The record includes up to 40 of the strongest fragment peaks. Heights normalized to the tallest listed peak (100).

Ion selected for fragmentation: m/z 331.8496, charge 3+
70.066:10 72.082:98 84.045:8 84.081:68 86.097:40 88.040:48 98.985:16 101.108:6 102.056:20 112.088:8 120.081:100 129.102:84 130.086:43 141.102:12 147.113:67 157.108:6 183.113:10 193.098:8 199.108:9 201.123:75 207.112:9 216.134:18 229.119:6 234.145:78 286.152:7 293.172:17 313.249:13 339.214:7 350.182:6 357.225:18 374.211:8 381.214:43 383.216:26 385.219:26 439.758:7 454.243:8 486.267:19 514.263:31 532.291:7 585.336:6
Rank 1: DLREVFSK, probability 99%
Chemical formula: C44H72N12O14; Monoisotopic mass: 992.5291 Da; Precursor mass error: -2.1 ppm; Intensity explained: 87%; Backbone bonds with an ion: 7 of 7; Neutral mass: 992.527 Da
Fragment annotation: 72.082: immonium V | 84.045: immonium E-H2O | 84.081: immonium K-NH3 | 86.097: immonium L/I | 88.040: a1 | 101.108: immonium K | 102.056: immonium E | 112.088: immonium R-NH3 | 120.081: immonium F | 129.102: y1-H2O | 130.086: y1-NH3 | 147.113: y1 | 201.123: a2 | 216.134: y2-H2O | 229.119: b2 | 234.145: y2 | 286.152: internal-RE | 357.225: a3 | 374.211: y6-H2O^2 | 381.214: y3 | 383.216: y6^2 | 385.219: b3 | 439.758: y7^2 | 486.267: a4 | 514.263: b4 | 532.291: internal-REVF

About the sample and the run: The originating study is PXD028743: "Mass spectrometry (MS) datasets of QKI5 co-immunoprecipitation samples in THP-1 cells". Source species: Homo sapiens. Sample conditions: strain: THP-1; material: nuclear lysate; treatment: anti-QKI5 immunoprecipitation. The sample was digested using trypsin. Acquisition details: instrument Q Exactive, fragmentation HCD.